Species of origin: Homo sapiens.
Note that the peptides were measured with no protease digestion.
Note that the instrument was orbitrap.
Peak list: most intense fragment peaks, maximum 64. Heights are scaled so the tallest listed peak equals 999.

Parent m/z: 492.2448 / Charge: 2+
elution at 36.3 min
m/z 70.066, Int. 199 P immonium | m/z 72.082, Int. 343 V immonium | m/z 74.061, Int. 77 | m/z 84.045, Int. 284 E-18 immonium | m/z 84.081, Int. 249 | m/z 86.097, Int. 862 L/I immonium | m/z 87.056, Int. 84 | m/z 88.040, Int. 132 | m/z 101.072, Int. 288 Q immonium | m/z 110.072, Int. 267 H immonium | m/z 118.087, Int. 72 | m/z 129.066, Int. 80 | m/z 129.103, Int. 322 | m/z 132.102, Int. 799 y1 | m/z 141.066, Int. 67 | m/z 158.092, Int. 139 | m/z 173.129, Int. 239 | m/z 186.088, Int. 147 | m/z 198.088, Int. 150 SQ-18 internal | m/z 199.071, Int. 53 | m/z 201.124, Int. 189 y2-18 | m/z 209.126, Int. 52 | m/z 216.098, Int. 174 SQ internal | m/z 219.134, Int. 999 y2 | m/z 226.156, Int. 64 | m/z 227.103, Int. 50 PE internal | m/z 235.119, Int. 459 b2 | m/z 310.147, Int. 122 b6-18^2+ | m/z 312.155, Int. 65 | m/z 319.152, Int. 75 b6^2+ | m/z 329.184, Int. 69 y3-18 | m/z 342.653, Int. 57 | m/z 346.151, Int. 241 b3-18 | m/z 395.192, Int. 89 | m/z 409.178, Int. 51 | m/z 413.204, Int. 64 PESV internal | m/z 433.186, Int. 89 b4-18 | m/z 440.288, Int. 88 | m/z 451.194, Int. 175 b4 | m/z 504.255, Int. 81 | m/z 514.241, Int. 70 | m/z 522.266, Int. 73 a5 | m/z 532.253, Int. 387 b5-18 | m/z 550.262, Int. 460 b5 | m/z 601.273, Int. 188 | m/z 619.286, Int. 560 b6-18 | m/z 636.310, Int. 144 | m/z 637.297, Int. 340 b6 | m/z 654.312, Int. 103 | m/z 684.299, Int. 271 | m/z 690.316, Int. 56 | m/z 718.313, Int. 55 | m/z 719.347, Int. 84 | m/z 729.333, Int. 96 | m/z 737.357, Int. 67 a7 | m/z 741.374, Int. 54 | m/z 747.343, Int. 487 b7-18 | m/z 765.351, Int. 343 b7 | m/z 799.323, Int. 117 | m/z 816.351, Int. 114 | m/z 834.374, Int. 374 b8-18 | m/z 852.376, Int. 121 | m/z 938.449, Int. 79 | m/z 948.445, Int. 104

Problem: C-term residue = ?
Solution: L/I, leucine or isoleucine.

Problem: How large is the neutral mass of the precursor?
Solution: Neutral mass = 2 × (m/z − 1.00728) = 982.475 Da.

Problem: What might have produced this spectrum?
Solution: HPESVSQSL
Probability correct: 0.99
Could also be: none in contention

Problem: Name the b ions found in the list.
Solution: b2, b4, b5, b6 and b7.

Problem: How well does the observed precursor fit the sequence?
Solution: m/z (calc) = 492.2433; error = +3.1 ppm.